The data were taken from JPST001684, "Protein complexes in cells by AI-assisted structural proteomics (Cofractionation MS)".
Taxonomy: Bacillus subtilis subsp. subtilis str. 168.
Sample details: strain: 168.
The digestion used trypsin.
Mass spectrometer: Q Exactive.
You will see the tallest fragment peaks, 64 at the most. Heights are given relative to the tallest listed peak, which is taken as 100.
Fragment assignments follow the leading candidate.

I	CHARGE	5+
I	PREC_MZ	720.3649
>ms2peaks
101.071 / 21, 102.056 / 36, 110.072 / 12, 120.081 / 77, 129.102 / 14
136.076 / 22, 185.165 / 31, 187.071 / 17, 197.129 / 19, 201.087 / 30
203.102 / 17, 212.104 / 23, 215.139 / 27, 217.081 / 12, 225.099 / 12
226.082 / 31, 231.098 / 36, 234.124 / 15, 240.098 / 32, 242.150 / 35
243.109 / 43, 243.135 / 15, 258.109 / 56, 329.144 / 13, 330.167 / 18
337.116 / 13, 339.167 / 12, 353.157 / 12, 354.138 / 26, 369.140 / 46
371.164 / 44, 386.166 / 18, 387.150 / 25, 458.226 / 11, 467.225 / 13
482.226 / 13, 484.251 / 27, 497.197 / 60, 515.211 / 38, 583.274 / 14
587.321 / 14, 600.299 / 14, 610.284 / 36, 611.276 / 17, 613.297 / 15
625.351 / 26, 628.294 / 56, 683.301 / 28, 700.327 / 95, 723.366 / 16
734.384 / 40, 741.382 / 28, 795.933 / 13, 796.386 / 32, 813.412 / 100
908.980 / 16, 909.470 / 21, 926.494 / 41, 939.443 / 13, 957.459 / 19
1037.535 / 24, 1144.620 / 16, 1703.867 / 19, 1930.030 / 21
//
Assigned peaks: imm Q (101.071), imm E (102.056), imm H (110.072), imm F (120.081), y1-H2O (129.102), y5 (625.351), y14 2+ (795.933), y10 (1144.620)
Ranking: {"GTEELFVDGDEIELNFQAPVHLSALFTPHLMK": "60%"}
Observed mass: 3596.788 Da